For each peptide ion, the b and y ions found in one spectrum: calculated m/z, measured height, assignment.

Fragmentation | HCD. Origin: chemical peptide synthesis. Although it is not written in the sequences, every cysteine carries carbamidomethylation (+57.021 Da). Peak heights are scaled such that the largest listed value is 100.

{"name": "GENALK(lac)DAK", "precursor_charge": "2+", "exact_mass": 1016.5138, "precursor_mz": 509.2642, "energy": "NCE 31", "peakList": [[147.1128,100,"y1"],[187.0713,40,"b2"],[218.1499,23,"y2"],[301.1143,22,"b3"],[333.1768,17,"y3"],[359.2107,2,"y6++"],[372.1514,9,"b4"],[416.2322,2,"y7++"],[485.2354,1,"b5"],[533.2930,36,"y4"],[646.3770,39,"y5"],[685.3515,4,"b6"],[717.4141,14,"y6"],[831.4570,25,"y7"],[871.4156,1,"b8"]]}

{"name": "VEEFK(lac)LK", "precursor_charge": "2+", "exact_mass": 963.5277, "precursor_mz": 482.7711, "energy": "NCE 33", "peakList": [[147.1128,21,"y1"],[229.1183,58,"b2"],[260.1969,31,"y2"],[304.1943,2,"y4++"],[358.1609,5,"b3"],[460.3130,45,"y3"],[505.2293,2,"b4"],[607.3813,52,"y4"],[736.4240,100,"y5"],[865.4666,84,"y6"]]}

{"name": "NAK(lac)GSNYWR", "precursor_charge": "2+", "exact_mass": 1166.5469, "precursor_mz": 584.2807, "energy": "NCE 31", "peakList": [[175.1190,12,"y1"],[186.0873,12,"b2"],[361.1983,8,"y2"],[386.2034,22,"b3"],[491.7407,12,"y7++"],[524.2616,6,"y3"],[527.2593,2,"y8++"],[638.3045,6,"y4"],[644.2998,1,"b6"],[725.3365,15,"y5"],[782.3580,100,"y6"],[807.3632,1,"b7"],[982.4741,34,"y7"],[1053.5112,2,"y8"]]}

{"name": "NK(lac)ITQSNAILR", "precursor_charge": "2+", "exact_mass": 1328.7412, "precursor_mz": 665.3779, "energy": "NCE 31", "peakList": [[175.1190,31,"y1"],[288.2030,6,"y2"],[315.1663,100,"b2"],[401.2325,3,"y7++"],[401.2871,3,"y3"],[428.2504,20,"b3"],[429.7194,1,"b7++"],[472.3242,2,"y4"],[508.2984,1,"y9++"],[529.2980,7,"b4"],[578.3220,1,"b10++"],[586.3671,3,"y5"],[673.3992,18,"y6"],[801.4577,22,"y7"],[858.4316,1,"b7"],[902.5054,79,"y8"],[929.4687,2,"b8"],[1015.5895,55,"y9"],[1042.5527,1,"b9"],[1155.6368,1,"b10"]]}

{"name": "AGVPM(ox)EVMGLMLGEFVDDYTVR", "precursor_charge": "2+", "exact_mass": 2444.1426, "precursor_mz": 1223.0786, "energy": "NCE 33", "peakList": [[175.1190,25,"y1"],[228.1343,5,"b3"],[274.1874,5,"y2"],[325.1870,3,"b4"],[375.2350,11,"y3"],[472.2224,2,"b5"],[538.2984,62,"y4"],[601.2650,12,"b6"],[653.3253,50,"y5"],[700.3334,10,"b7"],[768.3522,20,"y6"],[831.3739,5,"b8"],[867.4207,14,"y7"],[888.3954,3,"b9"],[1001.4794,4,"b10"],[1014.4891,31,"y8"],[1109.5151,5,"y19++"],[1132.5199,3,"b11"],[1143.5317,15,"y9"],[1200.5531,100,"y10"],[1313.6372,64,"y11"],[1444.6777,71,"y12"],[1557.7617,20,"y13"],[1614.7832,69,"y14"],[1745.8237,54,"y15"],[1844.8921,15,"y16"],[1973.9347,5,"y17"]]}

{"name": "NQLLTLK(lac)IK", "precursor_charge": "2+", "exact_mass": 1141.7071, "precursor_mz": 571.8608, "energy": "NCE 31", "peakList": [[147.1128,24,"y1"],[243.1088,100,"b2"],[260.1969,9,"y2"],[356.1928,33,"b3"],[394.2680,2,"y6++"],[460.3130,27,"y3"],[469.2769,4,"b4"],[573.3970,17,"y4"],[674.4447,59,"y5"],[787.5287,43,"y6"],[900.6129,64,"y7"]]}

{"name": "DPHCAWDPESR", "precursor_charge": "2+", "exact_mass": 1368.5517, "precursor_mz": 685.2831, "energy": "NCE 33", "peakList": [[175.1190,12,"y1"],[213.0870,2,"b2"],[262.1510,25,"y2"],[350.1459,8,"b3"],[391.1936,1,"y3"],[488.2463,100,"y4"],[510.1765,2,"b4"],[579.2433,34,"y9++"],[581.2137,3,"b5"],[603.2733,7,"y5"],[627.7697,21,"y10++"],[767.2930,12,"b6"],[789.3526,16,"y6"],[860.3897,34,"y7"],[1020.4203,58,"y8"],[1157.4792,7,"y9"]]}

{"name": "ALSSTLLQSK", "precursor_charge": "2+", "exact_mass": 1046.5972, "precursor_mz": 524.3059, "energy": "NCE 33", "peakList": [[147.1128,27,"y1"],[185.1284,2,"b2"],[234.1448,36,"y2"],[272.1605,22,"b3"],[388.7292,5,"y7++"],[475.2875,30,"y4"],[588.3715,36,"y5"],[686.4083,5,"b7"],[776.4512,100,"y7"],[901.4989,3,"b9"],[976.5673,5,"y9"]]}

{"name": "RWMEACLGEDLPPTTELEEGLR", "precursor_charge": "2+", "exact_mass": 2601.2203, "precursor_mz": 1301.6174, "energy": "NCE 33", "peakList": [[175.1190,40,"y1"],[345.2245,23,"y3"],[603.2708,17,"b4"],[1133.4867,14,"b9"],[1241.6372,42,"y11"],[1248.5135,100,"b10"],[1354.7213,72,"y12"]]}